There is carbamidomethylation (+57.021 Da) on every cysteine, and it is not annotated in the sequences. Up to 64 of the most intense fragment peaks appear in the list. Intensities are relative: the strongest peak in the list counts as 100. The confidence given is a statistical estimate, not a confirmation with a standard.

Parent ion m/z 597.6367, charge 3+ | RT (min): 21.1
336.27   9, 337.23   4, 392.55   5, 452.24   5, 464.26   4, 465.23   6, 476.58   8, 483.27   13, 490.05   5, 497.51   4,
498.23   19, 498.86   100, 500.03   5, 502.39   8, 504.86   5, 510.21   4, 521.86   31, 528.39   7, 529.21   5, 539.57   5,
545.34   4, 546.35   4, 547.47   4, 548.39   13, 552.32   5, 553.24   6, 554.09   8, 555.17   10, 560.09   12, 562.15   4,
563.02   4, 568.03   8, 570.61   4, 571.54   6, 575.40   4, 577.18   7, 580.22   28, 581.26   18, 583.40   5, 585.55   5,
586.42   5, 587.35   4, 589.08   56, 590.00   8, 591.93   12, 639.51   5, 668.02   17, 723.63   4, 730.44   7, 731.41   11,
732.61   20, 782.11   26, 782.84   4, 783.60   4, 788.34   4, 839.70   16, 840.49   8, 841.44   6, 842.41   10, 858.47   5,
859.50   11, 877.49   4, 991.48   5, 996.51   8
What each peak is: 528.39 y4+, 502.39 y9++, 639.51 y11++ +HH, 668.02 y12++ +G, 732.61 y13++ +E, 782.11 y14++ +V, 521.86 y14+++, 839.70 y15++ +D, 560.09 y15+++, 788.34 b7+, 476.58 b8++ +Y, 504.86 b9++ +G, 589.08 b11++ +PA, 591.93 precursor-H2O+++
Candidate sequences:
  IDVEGHHYGPASPQRK	high
Elemental formula: C78H119N25O24
Mass error: +1.3 ppm
Matched intensity: 34%
Cleavages seen: 10 of 15
Source protein: Glycerophosphocholine cholinephosphodiesterase ENPP6 (ENPP6, Q6UWR7)
Position in protein: 192-207
Organism: Homo sapiens
Neutral mass: 1789.888 Da
Order not shown by the fragments: P10-A11, P13-K16

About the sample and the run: Organism(s): Homo sapiens. The sample: method: Orbitrap Fusion Lumos, trypsin digest, CID. Proteins were cut into peptides with trypsin. Fragmentation method: CID. Fragments were measured at unit resolution, so match them within 0.5 m/z.